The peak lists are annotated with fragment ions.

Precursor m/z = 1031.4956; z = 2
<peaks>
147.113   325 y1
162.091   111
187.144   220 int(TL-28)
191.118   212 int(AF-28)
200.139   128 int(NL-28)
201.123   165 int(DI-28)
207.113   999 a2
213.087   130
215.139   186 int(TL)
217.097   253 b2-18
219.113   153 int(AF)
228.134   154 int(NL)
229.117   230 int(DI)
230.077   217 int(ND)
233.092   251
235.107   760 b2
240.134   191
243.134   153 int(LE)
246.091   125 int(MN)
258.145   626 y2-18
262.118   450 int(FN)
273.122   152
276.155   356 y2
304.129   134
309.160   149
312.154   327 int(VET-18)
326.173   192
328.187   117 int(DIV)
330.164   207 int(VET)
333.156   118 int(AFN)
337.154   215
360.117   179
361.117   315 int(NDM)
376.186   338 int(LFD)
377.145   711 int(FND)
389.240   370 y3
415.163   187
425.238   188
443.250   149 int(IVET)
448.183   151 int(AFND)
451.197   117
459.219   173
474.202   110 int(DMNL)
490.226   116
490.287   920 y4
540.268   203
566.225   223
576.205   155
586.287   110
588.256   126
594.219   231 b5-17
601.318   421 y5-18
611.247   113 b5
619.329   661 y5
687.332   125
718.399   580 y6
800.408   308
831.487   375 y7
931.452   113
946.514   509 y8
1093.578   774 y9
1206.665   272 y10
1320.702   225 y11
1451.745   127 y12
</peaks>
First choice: YAFNDMNLFDIVETLEK
Confidence: 99%
Modifications: none | Chemical formula: C94H140N20O30S | Theoretical neutral mass: 2060.9765 Da | Bond coverage: 13 of 16 | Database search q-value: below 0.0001 | Measured neutral mass: 2060.977 Da

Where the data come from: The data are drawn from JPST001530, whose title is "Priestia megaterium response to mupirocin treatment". Organism: Priestia megaterium NBRC 15308 = ATCC 14581. Experimental condition: strain: NBRC 15308 (ATCC 14581). Enzymatic digestion was performed using trypsin. Spectra from Q Exactive.